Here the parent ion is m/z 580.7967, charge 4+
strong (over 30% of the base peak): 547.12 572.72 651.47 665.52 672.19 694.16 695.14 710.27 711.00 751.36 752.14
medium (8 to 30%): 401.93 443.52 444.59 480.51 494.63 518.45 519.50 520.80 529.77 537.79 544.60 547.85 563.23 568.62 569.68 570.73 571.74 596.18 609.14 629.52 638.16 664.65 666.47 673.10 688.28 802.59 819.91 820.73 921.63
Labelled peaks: y4 at 518.45 | y5 at 665.52 | y6 at 802.59 | y6(2+) at 401.93 | y10(2+) at 609.14 | y16(3+) at 651.47 | y17(3+) at 694.16 | b11-H2O(2+) at 638.16 | y4 iso1 at 519.50 | y5 iso1 at 666.47
Sequence: QLQSRPEHQGMILHFVEDR [0.99]
Elemental formula: C100H158N32O30S; Precursor mass error: +1.5 ppm; Intensity explained: 28%; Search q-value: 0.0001; Order not shown by the fragments: Q1-L2, S4-Q9, G10-L13, V16-R19

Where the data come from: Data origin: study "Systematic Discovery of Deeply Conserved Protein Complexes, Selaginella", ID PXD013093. The sample material stems from Selaginella moellendorffii. The proteins underwent trypsin digestion. These spectra were measured on Orbitrap Fusion Lumos. MS2 resolution: low (0.5 m/z tolerance).